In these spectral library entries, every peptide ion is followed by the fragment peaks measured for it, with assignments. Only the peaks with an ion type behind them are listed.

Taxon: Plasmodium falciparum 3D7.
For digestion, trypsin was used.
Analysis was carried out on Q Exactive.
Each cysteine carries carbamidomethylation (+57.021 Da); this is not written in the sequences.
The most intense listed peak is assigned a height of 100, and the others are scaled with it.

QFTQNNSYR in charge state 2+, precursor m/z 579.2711
120.080=13 (imm(F));
136.076=4 (imm(Y));
158.092=2 (y_1-NH3);
175.119=17 (y_1);
248.139=21 (a_2);
258.124=20 (b_2-H2O);
259.107=11 (b_2-NH3);
276.134=6 (b_2);
321.155=3 (y_2-NH3);
338.183=14 (y_2);
359.171=18 (b_3-H2O);
360.157=15 (b_3-NH3);
425.213=13 (y_3);
539.258=25 (y_4);
636.269=5 (y_5-NH3);
653.302=76 (y_5);
763.348=10 (y_6-H2O);
764.336=24 (y_6-NH3);
781.350=29 (y_6);
882.407=100 (y_7)
Match probability: 0.99

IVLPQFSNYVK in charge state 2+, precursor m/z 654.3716
120.079=1 (imm(F));
129.103=4 (y_1-H2O);
130.086=2 (y_1-NH3);
136.076=6 (imm(Y));
147.113=4 (y_1);
185.165=33 (a_2);
213.160=43 (b_2);
226.120=8 (PQ internal);
326.247=2 (b_3);
373.187=2 (PQF internal);
409.247=1 (y_3);
434.221=2 (y_7-H2O++);
483.240=3 (y_8-NH3++);
523.283=2 (y_4);
610.324=2 (y_5);
757.383=17 (y_6);
885.441=6 (y_7);
982.494=100 (y_8);
1095.571=13 (y_9)
Match probability: 0.99

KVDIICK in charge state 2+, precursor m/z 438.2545
129.103=100 (y_1-H2O);
130.086=20 (y_1-NH3);
133.043=6 (imm(C(cam)));
147.113=27 (y_1);
210.160=2 (b_2-H2O);
211.144=7 (b_2-NH3);
228.170=3 (b_2);
289.133=10 (y_2-H2O);
290.117=4 (y_2-NH3);
307.143=62 (y_2);
325.186=4 (b_3-H2O);
326.170=7 (b_3-NH3);
328.188=9 (VDI internal);
342.202=12 (DII internal);
420.230=23 (y_3);
456.282=3 (b_4);
533.315=15 (y_4);
569.367=6 (b_5);
648.335=63 (y_5);
729.391=6 (b_6);
747.406=63 (y_6);
875.500=71 (parent)
Match probability: 0.99

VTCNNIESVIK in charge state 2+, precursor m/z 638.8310
130.086=17 (y_1-NH3);
133.043=14 (imm(C(cam)));
147.113=41 (y_1);
173.128=55 (a_2);
200.139=16 (NI-CO internal);
201.123=25 (b_2);
228.134=7 (NI internal);
229.093=5 (NN internal);
260.197=28 (y_2);
262.086=15 (TC internal);
275.080=14 (CN internal);
343.143=8 (b_3-H2O);
359.267=5 (y_3);
389.125=9 (CNN internal);
429.233=6 (IESV internal);
446.295=41 (y_4);
530.264=6 (y_9-NH3++);
557.331=10 (y_5-H2O);
575.339=69 (y_5);
688.425=39 (y_6);
802.470=26 (y_7);
916.512=70 (y_8);
1076.547=100 (y_9)
Match probability: 0.99